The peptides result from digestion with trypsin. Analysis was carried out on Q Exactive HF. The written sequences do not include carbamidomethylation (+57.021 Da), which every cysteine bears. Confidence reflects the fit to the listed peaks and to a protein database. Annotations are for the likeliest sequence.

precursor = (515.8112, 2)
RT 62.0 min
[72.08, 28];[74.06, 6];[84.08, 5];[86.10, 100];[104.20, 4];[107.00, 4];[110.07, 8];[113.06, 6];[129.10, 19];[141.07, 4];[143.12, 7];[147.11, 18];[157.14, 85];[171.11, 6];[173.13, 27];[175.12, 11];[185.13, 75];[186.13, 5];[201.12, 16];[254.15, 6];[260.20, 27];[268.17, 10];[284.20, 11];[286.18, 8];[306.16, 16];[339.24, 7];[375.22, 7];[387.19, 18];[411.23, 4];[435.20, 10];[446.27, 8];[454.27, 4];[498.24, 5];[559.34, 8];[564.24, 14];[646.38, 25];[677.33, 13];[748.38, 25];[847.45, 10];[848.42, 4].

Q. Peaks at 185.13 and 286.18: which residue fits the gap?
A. Taking the difference yields 101.05, in agreement with threonine (T), residue mass 101.05.

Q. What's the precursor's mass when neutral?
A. By the relation M = (m/z − 1.00728) × 2, M is 1029.608 Da.

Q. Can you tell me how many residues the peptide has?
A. 10 residues.

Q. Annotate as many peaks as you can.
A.
- 147.11: y1 +K
- 260.20: y2 +I
- 375.22: y3 +D
- 446.27: y4 +A
- 559.34: y5 +L
- 646.38: y6 +S
- 185.13: b2 +LA
- 286.18: b3 +T
- 129.10: y1-H2O
- 268.17: b3-H2O
- 454.27: b5-H2O
- 157.14: a2
- 173.13: int TV-CO
- 201.12: int TV
- 387.19: int SLAD
- 72.08: immonium V
- 74.06: immonium T
- 84.08: immonium K-NH3
- 86.10: immonium L/I

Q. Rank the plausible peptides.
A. LATVSLADIK
Confidence: confident
Looks chimeric with: ALVALEEMR, 2+, precursor 516.28. Ions: y1 175.12, b3 284.20, y2 306.16, y3 435.20, y4 564.24, y5 677.33